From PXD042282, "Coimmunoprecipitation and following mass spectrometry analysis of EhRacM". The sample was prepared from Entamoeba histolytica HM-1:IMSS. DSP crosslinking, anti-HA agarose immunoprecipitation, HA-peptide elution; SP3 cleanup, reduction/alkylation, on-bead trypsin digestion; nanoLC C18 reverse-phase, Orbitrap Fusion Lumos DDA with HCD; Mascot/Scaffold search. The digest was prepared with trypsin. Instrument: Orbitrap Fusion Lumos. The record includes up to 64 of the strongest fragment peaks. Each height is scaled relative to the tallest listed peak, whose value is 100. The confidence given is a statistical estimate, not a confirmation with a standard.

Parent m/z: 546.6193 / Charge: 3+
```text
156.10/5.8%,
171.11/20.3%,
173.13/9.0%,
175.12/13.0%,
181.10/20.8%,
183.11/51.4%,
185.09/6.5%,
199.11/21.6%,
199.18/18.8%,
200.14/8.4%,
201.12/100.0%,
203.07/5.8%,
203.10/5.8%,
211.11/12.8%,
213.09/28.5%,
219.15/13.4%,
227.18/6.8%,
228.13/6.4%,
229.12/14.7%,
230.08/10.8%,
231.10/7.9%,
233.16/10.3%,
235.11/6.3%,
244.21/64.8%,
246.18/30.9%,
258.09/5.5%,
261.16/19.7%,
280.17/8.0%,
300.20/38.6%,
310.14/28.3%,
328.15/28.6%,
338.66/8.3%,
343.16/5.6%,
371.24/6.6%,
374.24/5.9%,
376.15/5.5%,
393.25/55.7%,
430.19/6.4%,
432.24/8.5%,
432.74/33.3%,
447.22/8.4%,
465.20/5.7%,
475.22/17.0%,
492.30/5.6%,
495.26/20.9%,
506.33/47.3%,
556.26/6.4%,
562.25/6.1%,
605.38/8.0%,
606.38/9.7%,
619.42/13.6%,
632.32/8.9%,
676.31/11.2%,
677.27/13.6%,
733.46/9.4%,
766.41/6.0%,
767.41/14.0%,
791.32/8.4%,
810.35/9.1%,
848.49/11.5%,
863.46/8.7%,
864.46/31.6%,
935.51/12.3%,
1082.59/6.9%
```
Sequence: EVPTEFSDNLIFVK
How sure: 0.99
Modifications: none | Calculated mass: 1636.8348 Da | Explained intensity: 41% | Bond coverage: 9 of 13 | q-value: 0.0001 | Source protein: Enhancer binding protein-2, putative (EHI_182670, C4LV48) | Residues whose order the peaks leave open: E1-V2, P3-E5, V13-K14
Peak labels:
246.18: y2
393.25: y3
506.33: y4
619.42: y5
733.46: y6
848.49: y7
935.51: y8
1082.59: y9
229.12: b2
556.26: b5
211.11: b2-H2O
201.12: a2
310.14: int. PTE-H2O
328.15: int. PTE
343.16: int. DNL
374.24: int. LIF
430.19: int. SDNL
465.20: int. TEFS
475.22: int. PTEF
562.25: int. PTEFS
677.27: int. PTEFSD